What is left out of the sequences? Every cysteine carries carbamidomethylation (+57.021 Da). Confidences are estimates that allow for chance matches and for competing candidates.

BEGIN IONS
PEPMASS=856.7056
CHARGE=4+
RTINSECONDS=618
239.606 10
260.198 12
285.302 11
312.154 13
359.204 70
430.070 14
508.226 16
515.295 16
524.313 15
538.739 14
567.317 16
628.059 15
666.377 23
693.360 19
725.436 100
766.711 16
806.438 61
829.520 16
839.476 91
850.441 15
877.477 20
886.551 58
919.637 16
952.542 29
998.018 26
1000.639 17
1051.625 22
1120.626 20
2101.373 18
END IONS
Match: none found

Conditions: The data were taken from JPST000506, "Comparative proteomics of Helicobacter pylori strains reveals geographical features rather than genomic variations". Sample conditions: organism: Helicobacter pylori. Proteins were cut into peptides with trypsin.